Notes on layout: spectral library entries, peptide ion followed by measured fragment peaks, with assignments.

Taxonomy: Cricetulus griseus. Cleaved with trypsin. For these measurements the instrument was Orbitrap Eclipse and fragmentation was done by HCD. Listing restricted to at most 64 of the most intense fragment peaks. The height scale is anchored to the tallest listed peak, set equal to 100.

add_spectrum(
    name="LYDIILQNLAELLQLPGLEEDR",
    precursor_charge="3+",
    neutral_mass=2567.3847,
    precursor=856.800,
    peakList=[(197.128,2.4),(201.087,2.5,"AE internal"),(214.154,2.4,"LQ-CO internal"),(215.139,3.0),(227.176,3.6,"II internal"),(242.150,7.3,"LQ internal"),(249.159,5.0,"a2"),(277.154,2.5,"b2"),(339.165,2.2),(342.203,3.2,"DII internal"),(353.181,2.4),(355.232,3.1,"ILQ internal"),(392.180,14.2,"b3"),(408.197,19.8,"y7++"),(419.191,2.4,"y3"),(424.219,3.4),(442.230,2.6),(464.740,2.8,"y8++"),(469.279,2.1,"ILQN internal"),(477.272,5.0,"a4"),(505.265,11.4,"b4"),(541.303,2.2),(548.234,2.8,"y4"),(609.280,2.3),(618.350,8.8,"b5"),(619.345,2.6),(643.846,2.8),(669.352,4.2),(683.418,8.7),(718.338,8.9,"y6"),(731.427,4.9,"b6"),(732.419,2.7),(765.413,2.7),(782.430,5.6),(789.417,2.4,"y14-H2O++"),(798.358,2.6,"y7-NH3"),(811.475,4.1),(815.387,100.0,"y7"),(859.481,3.5,"b7"),(895.521,3.1),(928.470,16.8,"y8"),(940.519,6.3),(956.515,2.1,"b8-NH3"),(973.527,4.1,"b8"),(1039.499,6.2,"y9-NH3"),(1053.601,2.3),(1054.599,2.6),(1056.531,21.8,"y9"),(1086.622,5.3,"b9"),(1102.595,2.7),(1154.640,4.3),(1155.667,5.2),(1156.644,3.1),(1157.653,4.5,"b10"),(1169.609,8.3,"y10"),(1253.707,4.0),(1254.727,4.6),(1269.661,3.2,"b11-NH3"),(1286.692,14.1,"b11"),(1353.807,2.6),(1354.787,2.0),(1399.779,3.9,"b12"),(1400.763,3.1),(1483.793,2.2)]
)
Estimated confidence: firm

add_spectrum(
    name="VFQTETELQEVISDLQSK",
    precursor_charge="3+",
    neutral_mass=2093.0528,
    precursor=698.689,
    peakList=[(157.097,6.8),(159.114,7.9),(175.108,16.2),(185.092,9.1),(185.165,11.9,"VI-CO internal"),(187.109,9.8),(199.180,8.0),(201.124,19.7,"IS internal"),(203.103,13.3),(213.087,48.4),(213.160,12.8,"VI internal"),(219.150,24.4,"a2"),(230.115,8.2,"QT internal"),(234.145,16.1,"y2"),(242.150,9.4,"LQ internal"),(243.134,14.1,"EL internal"),(247.144,9.7,"b2"),(258.107,15.1,"QE internal"),(258.144,12.6),(276.135,7.9,"FQ internal"),(312.155,47.7),(316.148,8.7,"ISD internal"),(326.242,33.9),(356.217,11.4),(359.169,7.7),(362.203,14.8,"y3"),(371.193,10.5,"ELQ internal"),(375.203,16.0,"b3"),(425.237,16.9),(439.326,11.3),(458.236,6.7,"b4-H2O"),(459.220,8.5,"b4-NH3"),(475.290,11.2,"y4"),(526.277,13.2),(589.259,8.1),(590.315,14.3,"y5"),(598.828,50.2),(603.282,8.4),(605.296,8.3,"b5"),(625.344,25.4),(668.852,9.6),(677.344,95.4,"y6"),(680.445,15.6),(706.334,7.6,"b6"),(772.413,87.6,"y7-H2O"),(781.489,8.9),(790.428,100.0,"y7"),(799.359,7.0),(817.374,16.2,"b7-H2O"),(831.383,9.1),(835.386,18.0,"b7"),(885.496,55.2),(889.498,38.6,"y8"),(931.446,10.8,"b8-NH3"),(948.462,10.7,"b8"),(984.565,23.5),(1018.542,40.2,"y9"),(1026.441,11.1),(1076.516,11.7,"b9"),(1099.590,18.4),(1129.567,10.4,"y10-NH3"),(1196.644,57.5),(1205.570,13.6,"b10"),(1401.719,6.7)]
)
Estimated confidence: firm

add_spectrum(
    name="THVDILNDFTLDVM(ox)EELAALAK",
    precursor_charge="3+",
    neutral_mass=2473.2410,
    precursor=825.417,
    peakList=[(187.145,19.2,"TL-CO internal"),(201.123,21.0,"y2-NH3"),(215.139,24.6,"TL internal"),(218.149,41.0,"y2"),(229.120,27.0,"DI internal"),(239.114,48.1,"b2"),(277.086,20.0,"M(ox)E internal"),(311.492,18.8),(330.165,46.6,"TLD internal"),(331.234,33.5,"y3"),(338.182,37.3,"b3"),(402.271,54.4,"y4"),(453.208,21.5,"b4"),(454.732,20.8,"b8++"),(455.226,18.5),(473.297,32.7),(496.254,22.2,"y9++"),(538.303,18.5),(566.291,75.1,"b5"),(569.773,31.6,"b10-H2O++"),(579.282,28.9),(586.393,34.2,"y6"),(679.376,87.9,"b6"),(684.329,17.0,"b12-NH3++"),(689.314,43.4),(715.434,39.9,"y7"),(793.402,33.2),(794.422,26.3),(807.373,20.6,"b14-NH3++"),(844.477,73.3,"y8"),(908.441,100.0,"b8"),(927.504,36.5),(979.459,26.0),(991.518,95.4,"y9"),(1026.575,33.5,"y10-CH4SO"),(1027.551,19.8),(1055.516,54.8,"b9"),(1090.578,49.1,"y10"),(1138.551,67.5,"b10-H2O"),(1141.607,48.1,"y11-CH4SO"),(1142.584,32.3),(1156.561,33.6,"b10"),(1205.620,85.6,"y11"),(1206.607,62.0),(1318.686,37.0,"y12"),(1384.682,39.4,"b12"),(1681.926,18.7)]
)
Estimated confidence: firm

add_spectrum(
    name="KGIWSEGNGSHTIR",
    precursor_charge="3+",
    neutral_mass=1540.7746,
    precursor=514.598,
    peakList=[(157.134,14.3),(159.076,12.8),(159.091,56.3,"imm(W)"),(169.096,20.3,"b2-NH3"),(175.119,45.5,"y1"),(182.128,12.5),(193.096,16.8),(207.531,9.2),(217.081,14.1,"SE internal"),(254.654,9.4,"y4-H2O++"),(263.657,29.5,"y4++"),(271.213,17.3,"a3"),(272.173,9.3),(288.206,11.5,"y2"),(299.206,20.3,"b3"),(372.189,13.6),(375.678,12.1),(389.251,47.7,"y3"),(412.209,23.7,"y8-H2O++"),(421.220,18.2,"y8++"),(442.752,18.1),(485.287,13.4,"b4"),(502.917,25.7),(508.594,41.4,"p-H2O+++"),(508.923,100.0,"p-NH3+++"),(517.272,15.1),(520.247,13.6,"y10-H2O++"),(520.744,20.9,"y10-NH3++"),(526.310,41.0,"y4"),(529.251,50.4,"y10++"),(569.281,13.5),(605.275,14.8),(613.324,13.0),(613.784,37.9,"y11-NH3++"),(617.808,28.8),(622.293,42.0,"y11++"),(628.302,14.8),(629.266,9.9),(646.309,10.1),(661.357,12.5),(661.843,16.4),(670.367,39.7,"y6"),(679.329,15.0),(698.352,11.2,"y13-H2O++"),(701.347,11.0),(707.342,26.1,"y13++"),(784.406,12.9,"y7"),(841.422,51.3,"y8"),(970.460,14.7,"y9"),(999.472,15.4,"b10-NH3"),(1057.490,47.6,"y10"),(1058.514,25.6)]
)
Estimated confidence: firm